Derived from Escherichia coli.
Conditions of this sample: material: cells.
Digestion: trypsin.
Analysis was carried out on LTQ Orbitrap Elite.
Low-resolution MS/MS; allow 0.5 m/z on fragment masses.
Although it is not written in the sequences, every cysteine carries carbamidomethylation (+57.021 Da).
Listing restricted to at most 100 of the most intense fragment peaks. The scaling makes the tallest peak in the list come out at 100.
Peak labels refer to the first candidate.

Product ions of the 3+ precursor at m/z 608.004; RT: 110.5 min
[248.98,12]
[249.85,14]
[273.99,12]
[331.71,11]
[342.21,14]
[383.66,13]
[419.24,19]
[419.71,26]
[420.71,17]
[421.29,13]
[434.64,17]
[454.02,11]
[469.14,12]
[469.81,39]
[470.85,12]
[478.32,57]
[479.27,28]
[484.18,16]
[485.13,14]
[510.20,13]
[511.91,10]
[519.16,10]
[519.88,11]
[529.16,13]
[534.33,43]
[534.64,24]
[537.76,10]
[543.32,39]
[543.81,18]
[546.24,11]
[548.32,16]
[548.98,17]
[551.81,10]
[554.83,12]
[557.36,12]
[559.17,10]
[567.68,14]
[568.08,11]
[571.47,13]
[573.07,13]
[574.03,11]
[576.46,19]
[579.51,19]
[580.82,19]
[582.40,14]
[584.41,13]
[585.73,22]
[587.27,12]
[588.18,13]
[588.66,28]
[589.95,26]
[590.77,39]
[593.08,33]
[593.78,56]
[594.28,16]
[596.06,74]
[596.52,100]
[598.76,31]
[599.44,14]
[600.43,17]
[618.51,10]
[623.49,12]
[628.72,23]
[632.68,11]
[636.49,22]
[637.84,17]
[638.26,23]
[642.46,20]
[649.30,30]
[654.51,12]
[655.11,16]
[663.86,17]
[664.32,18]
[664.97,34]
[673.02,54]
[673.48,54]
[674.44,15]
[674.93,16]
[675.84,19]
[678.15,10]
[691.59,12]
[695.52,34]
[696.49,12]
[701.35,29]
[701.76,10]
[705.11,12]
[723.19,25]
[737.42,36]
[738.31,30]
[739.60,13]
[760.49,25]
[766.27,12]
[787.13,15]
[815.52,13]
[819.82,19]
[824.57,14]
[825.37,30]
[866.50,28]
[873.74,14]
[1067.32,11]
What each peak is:
| m/z | ion |
|---|---|
| 419.24 | b9++ |
| 421.29 | y3 |
| 469.81 | b10++ |
| 478.32 | y4 |
| 534.33 | b6-H2O or b11-H2O++ |
| 543.32 | b11++ |
| 593.78 | b12++ |
| 673.02 | b14++ |
| 701.35 | b15++ |
| 737.42 | y7 |
| 824.57 | b17++ |
Match: LARPGGTLATFTSAGFVR
Estimated confidence: firm
Molecular formula: C82H132N24O23
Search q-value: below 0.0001
Protein: tRNA 5-methylaminomethyl-2-thiouridine biosynthesis bifunctional protein MnmC (mnmC, Q8XCQ7)
Location: 200-217
Organism: Escherichia coli
Residues whose order the peaks leave open: L1-A9, S13-A14, F16-V17